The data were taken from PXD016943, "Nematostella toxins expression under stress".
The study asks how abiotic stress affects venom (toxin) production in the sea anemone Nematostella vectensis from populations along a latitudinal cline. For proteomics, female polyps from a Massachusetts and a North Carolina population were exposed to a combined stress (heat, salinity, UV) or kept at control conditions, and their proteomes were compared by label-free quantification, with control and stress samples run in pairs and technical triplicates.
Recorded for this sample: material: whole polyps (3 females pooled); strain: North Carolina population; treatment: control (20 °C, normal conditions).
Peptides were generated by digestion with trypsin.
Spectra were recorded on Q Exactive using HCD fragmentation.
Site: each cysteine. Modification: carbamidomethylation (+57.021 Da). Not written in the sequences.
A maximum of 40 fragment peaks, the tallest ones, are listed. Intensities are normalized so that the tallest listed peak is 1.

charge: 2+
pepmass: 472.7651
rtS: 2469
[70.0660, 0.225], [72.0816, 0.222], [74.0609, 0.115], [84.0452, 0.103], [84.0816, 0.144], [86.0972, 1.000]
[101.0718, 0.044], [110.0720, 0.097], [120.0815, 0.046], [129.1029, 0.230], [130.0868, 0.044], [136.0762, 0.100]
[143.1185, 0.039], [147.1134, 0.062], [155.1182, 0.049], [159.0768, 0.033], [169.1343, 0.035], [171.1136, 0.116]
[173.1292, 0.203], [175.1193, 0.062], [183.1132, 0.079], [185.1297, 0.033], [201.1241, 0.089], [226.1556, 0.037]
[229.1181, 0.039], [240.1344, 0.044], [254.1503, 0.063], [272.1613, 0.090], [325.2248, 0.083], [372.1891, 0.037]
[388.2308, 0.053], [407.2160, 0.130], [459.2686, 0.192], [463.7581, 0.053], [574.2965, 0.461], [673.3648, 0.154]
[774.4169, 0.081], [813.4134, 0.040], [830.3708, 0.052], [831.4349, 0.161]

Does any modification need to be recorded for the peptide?
Modifications to report: none.

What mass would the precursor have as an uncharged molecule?
First m/z − 1.00728, then × 2: 943.516 Da.

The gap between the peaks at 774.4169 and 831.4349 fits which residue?
The distance between the peaks is 57.0180, which fits the residue mass of glycine (G), 57.0215.

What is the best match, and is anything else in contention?
1. LGTVDAVNR, probability 99%

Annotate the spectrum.
72.0816 is immonium V, 74.0609 is immonium T, 86.0972 is immonium L/I, 143.1185 is a2, 159.0768 is internal-GT, 171.1136 is b2, 173.1292 is internal-TV-CO, 175.1193 is y1, 183.1132 is internal-TV-H2O, 201.1241 is internal-TV, 254.1503 is b3-H2O, 272.1613 is b3, 388.2308 is y3, 407.2160 is y8-H2O^2, 459.2686 is y4, 463.7581 is p-H2O^2, 574.2965 is y5, 673.3648 is y6, 774.4169 is y7, 831.4349 is y8

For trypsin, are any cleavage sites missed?
No missed cleavages.

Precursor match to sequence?
Using the theoretical m/z of 472.7616, one obtains an error of +7.4 ppm.

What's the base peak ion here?
The peak at m/z 86.0972 is the ion immonium L/I, which here means the immonium ion of leucine or isoleucine.

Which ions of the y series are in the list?
y1, y3, y4, y5, y6, y7 and y8.